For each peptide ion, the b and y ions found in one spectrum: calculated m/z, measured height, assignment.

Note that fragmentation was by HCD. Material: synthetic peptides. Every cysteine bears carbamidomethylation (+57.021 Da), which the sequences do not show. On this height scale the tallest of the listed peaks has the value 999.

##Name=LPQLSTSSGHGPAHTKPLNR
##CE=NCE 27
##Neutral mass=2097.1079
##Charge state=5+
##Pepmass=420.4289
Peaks
[175.1190 132] y1
[211.1441 109] b2
[250.1530 157] y4^2+
[289.1619 81] y2
[289.1716 81] y7^3+
[314.2005 66] y5^2+
[339.2027 447] b3
[364.7243 69] y6^2+
[409.8950 328] y11^3+
[428.9022 344] y12^3+
[433.2538 111] y7^2+
[457.9128 694] y13^3+
[486.9235 873] y14^3+
[499.2987 999] y4
[517.2987 146] y9^2+
[520.6061 330] y15^3+
[539.3188 124] b5
[545.8094 496] y10^2+
[549.6168 172] y16^3+
[614.3389 175] y11^2+
[627.3937 125] y5
[642.8496 96] y12^2+
[728.4413 151] y6
//

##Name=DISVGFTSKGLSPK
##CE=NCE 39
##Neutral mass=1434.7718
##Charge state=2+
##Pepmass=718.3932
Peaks
[147.1128 648] y1
[229.1183 999] b2
[244.1656 719] y2
[316.1503 512] b3
[331.1976 462] y3
[501.3031 258] y5
[511.2875 229] y10^2+
[629.3981 128] y6
[716.4301 189] y7
[817.4778 253] y8
[964.5462 245] y9
[1021.5677 539] y10
[1207.6681 160] y12
//

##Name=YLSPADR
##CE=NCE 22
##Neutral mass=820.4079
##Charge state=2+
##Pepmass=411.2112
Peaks
[175.1190 24] y1
[229.6215 45] y4^2+
[273.1375 94] y5^2+
[277.1547 325] b2
[329.6796 3] y6^2+
[361.1830 20] y3
[364.1867 93] b3
[458.2358 278] y4
[545.2678 999] y5
[658.3519 94] y6
//

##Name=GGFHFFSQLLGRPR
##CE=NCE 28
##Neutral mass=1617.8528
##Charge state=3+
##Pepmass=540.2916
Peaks
[175.1190 45] y1
[262.1186 14] b3
[272.1717 22] y2
[299.6928 22] y5^2+
[356.2348 17] y6^2+
[399.1775 171] b4
[420.2641 20] y7^2+
[463.7802 102] y8^2+
[485.2943 56] y4
[511.2481 24] b9^2+
[537.3143 492] y9^2+
[546.2460 84] b5
[598.3784 32] y5
[610.8486 999] y10^2+
[674.3515 14] b12^2+
[679.3780 343] y11^2+
[693.3143 37] b6
[752.9122 33] y12^2+
[908.4050 33] b8
[1021.4890 19] b9
//

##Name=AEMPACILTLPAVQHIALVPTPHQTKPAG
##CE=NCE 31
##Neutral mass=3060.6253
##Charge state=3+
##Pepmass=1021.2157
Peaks
[201.0870 788] b2
[244.1292 187] y3
[332.1275 101] b3
[372.2242 116] y4
[429.1802 50] b4
[473.2718 52] y5
[601.3304 109] y6
[660.2480 111] b6
[738.3893 59] y7
[773.3320 50] b7
[783.9412 50] y15^2+
[835.4421 301] y8
[886.4161 34] b8
[981.5496 493] y19^2+
[1033.5425 999] y10
[1038.0917 174] y20^2+
[1088.6155 176] y21^2+
[1132.6110 254] y11
[1145.1575 295] y22^2+
[1201.6996 121] y23^2+
[1245.6949 164] y12
[1281.7148 96] y24^2+
[1316.7321 460] y13
[1317.2334 36] y25^2+
[1365.7598 102] y26^2+
[1429.8162 149] y14
[1566.8751 97] y15
[1694.9337 36] y16
[1962.0919 159] y19
//

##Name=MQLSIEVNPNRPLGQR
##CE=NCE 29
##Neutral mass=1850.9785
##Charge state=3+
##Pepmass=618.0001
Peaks
[175.1190 47] y1
[260.1064 364] b2
[373.1904 62] b3
[460.2224 16] b4
[469.2700 26] y8^2+
[526.2914 49] y9^2+
[570.3358 16] y5
[575.8256 129] y10^2+
[640.3469 213] y11^2+
[696.8890 176] y12^2+
[740.4050 648] y13^2+
[796.9470 999] y14^2+
[860.9763 82] y15^2+
//

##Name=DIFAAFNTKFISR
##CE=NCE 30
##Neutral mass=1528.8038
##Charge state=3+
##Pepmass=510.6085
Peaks
[175.1190 46] y1
[229.1183 225] b2
[262.1510 53] y2
[375.2350 52] y3
[376.1867 48] b3
[376.2267 6] y6^2+
[433.2481 93] y7^2+
[447.2238 11] b4
[506.7823 258] y8^2+
[522.3035 186] y4
[542.3009 549] y9^2+
[577.8195 619] y10^2+
[650.3984 122] y5
[651.3537 999] y11^2+
[751.4461 122] y6
[865.4890 205] y7
[1012.5574 113] y8
[1083.5946 100] y9
[1154.6317 8] y10
//

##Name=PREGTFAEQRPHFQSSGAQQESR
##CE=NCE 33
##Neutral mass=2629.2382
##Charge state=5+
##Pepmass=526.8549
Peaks
[175.1190 474] y1
[262.1510 512] y2
[391.1936 588] y3
[519.2521 999] y4
[541.2729 162] b5
[561.2780 788] b14^3+
[586.7940 370] b10^2+
[590.2886 181] b15^3+
[619.2993 184] b16^3+
[638.3065 728] b17^3+
[661.9855 442] b18^3+
[703.8499 600] b12^2+
[777.3840 335] b13^2+
[841.4133 283] b14^2+
//